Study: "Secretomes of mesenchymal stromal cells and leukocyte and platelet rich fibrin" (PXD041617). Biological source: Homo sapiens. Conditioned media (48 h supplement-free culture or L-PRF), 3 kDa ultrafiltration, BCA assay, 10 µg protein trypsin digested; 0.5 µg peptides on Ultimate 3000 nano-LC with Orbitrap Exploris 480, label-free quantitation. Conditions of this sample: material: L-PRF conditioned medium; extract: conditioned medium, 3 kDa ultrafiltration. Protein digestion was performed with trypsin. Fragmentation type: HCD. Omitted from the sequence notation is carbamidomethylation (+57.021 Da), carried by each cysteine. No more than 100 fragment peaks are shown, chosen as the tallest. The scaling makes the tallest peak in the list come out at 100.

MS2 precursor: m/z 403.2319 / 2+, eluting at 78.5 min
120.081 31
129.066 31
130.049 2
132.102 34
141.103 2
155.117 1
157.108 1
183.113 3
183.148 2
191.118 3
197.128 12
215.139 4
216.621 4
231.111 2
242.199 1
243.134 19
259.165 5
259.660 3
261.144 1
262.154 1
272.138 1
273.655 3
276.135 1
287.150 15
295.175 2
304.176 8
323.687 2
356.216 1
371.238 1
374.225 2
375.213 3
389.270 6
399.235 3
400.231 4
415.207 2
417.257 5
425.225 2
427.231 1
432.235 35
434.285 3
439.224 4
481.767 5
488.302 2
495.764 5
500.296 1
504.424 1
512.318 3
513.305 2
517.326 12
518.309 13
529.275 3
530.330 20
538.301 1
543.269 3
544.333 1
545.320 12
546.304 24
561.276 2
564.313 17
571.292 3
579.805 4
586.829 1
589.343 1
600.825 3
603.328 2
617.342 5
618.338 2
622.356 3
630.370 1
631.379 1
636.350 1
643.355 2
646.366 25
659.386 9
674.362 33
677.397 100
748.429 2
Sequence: GAFRIEI (99%)
PTMs: none
Calculated mass: 804.4494 Da
Precursor error: -0.2 ppm
Explained intensity: 71%
Observed mass: 804.449 Da
Cleavage: one end was not made by the enzyme
Order not fixed by the main ion series: none
Labelled peaks:
120.08,imm F
129.07,b2
132.10,y1
216.62,b4²⁺
243.13,y2-H2O
261.14,y2
276.14,b3
304.18,internal FR
356.22,y3-H2O
374.23,y3
375.21,internal AFR
399.24,internal RIE
415.21,b4-NH3
417.26,internal FRI
432.24,b4
512.32,y4-H2O
513.31,y4-NH3
517.33,a5
530.33,y4
545.32,b5
546.30,internal FRIE
646.37,a6
659.39,y5-H2O
674.36,b6
677.40,y5
748.43,y6